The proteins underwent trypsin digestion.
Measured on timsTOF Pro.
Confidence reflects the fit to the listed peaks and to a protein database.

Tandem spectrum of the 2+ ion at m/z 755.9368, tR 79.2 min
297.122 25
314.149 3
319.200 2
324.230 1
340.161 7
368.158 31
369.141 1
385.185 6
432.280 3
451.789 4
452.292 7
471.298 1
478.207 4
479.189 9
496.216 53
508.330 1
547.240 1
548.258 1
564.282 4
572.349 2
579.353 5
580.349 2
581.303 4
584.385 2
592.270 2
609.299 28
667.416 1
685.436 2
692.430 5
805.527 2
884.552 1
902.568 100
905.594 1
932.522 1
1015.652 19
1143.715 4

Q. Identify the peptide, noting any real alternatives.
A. QANAE[-18.0106]IPIIFLTAK (prob. 90%)

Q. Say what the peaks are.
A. 902.568 = y8; 496.216 = b5; 368.158 = b4-NH3; 609.299 = b6; 297.122 = b3-NH3; 1015.652 = y9; 479.189 = b5-NH3; 385.185 = b4; 692.430 = y6; 579.353 = y5; 581.303 = a6; 478.207 = b5-H2O; 451.789 = y8^2; 432.280 = y4; 314.149 = b3; 592.270 = b6-NH3; 584.385 = int PIIFL; 805.527 = y7; 319.200 = y3; 884.552 = y8-H2O; 508.330 = y9^2; 324.230 = int IPI; 471.298 = int PIIF; 932.522 = b9

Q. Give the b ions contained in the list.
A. b3, b4, b5, b6 and b9.

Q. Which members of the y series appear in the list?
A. y3, y4, y5, y6, y7, y8 and y9.